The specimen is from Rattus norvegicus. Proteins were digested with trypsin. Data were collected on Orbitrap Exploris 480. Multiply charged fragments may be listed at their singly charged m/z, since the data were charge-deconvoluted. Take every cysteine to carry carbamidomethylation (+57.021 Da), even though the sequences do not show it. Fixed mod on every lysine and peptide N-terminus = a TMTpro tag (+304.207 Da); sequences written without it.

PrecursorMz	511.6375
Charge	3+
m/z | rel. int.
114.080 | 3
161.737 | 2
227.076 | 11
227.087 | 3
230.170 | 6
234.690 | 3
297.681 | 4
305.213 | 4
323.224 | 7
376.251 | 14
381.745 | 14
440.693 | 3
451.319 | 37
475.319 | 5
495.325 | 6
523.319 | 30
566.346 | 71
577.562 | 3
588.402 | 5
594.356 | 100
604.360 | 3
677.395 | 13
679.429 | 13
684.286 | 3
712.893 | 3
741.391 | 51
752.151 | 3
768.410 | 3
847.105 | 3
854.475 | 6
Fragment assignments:
y1	451.319
y2	566.346
y3	679.429
b1	376.251
b2	523.319
b3	594.356
b4	741.391
b5	854.475
b4-CH4SO	677.395
a2	495.325
tag ion	305.213
Sequences that fit:
  AFAM[+15.9949]IIDK: confident, 99%
Mods: oxidation on M4
Share of listed intensity explained: 80%
Backbone bonds with an ion: 7 of 7
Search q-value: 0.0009
Order taken from the database: none